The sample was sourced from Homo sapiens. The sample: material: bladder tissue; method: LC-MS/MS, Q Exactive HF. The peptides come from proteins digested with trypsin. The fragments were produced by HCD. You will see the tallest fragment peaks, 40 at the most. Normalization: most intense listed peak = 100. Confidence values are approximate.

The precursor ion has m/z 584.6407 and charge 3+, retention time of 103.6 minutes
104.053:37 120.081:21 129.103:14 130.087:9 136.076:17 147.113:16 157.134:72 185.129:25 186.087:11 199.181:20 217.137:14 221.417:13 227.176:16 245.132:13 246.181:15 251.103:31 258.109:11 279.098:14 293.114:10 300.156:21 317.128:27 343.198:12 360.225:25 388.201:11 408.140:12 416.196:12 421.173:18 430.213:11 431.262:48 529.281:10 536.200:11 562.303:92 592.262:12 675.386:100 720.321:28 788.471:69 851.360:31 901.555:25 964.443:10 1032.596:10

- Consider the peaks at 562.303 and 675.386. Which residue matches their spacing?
  The distance between the peaks is 113.083, which fits the residue mass of leucine or isoleucine (L/I), 113.084.

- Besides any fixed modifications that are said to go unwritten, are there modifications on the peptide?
  No.

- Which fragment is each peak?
  m/z 147.113: y1 +K
m/z 246.181: y2 +V
m/z 360.225: y3 +N
m/z 431.262: y4 +A
m/z 562.303: y5 +M
m/z 675.386: y6 +L
m/z 788.471: y7 +L
m/z 901.555: y8 +L
m/z 1032.596: y9 +M
m/z 185.129: b2 +AL
m/z 300.156: b3 +D
m/z 592.262: b5 +YE
m/z 720.321: b6 +Q
m/z 851.360: b7 +M
m/z 964.443: b8 +L
m/z 129.103: y1-H2O
m/z 130.087: y1-NH3
m/z 343.198: y3-NH3
m/z 157.134: a2
m/z 186.087: AN internal
m/z 199.181: LL-CO internal
m/z 217.137: ML-CO internal
m/z 227.176: LL internal
m/z 245.132: ML internal
m/z 251.103: DY-CO internal
m/z 258.109: EQ internal
m/z 279.098: DY internal
m/z 293.114: YE internal
m/z 317.128: MAN internal
m/z 408.140: DYE internal
m/z 416.196: MANV internal
m/z 421.173: YEQ internal
m/z 430.213: LMAN internal
m/z 536.200: DYEQ internal
m/z 104.053: immonium M
m/z 136.076: immonium Y

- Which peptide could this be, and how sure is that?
  ALDYEQMLLLMANVK
Posterior probability: 0.99

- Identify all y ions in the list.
  y1, y2, y3, y4, y5, y6, y7, y8 and y9.

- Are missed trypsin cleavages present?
  Missed sites: 0.

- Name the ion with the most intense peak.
  Peak at m/z 675.386, assigned y6: the last 6 residues (LMANVK), charge 1+.

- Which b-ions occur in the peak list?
  b2, b3, b5, b6, b7 and b8.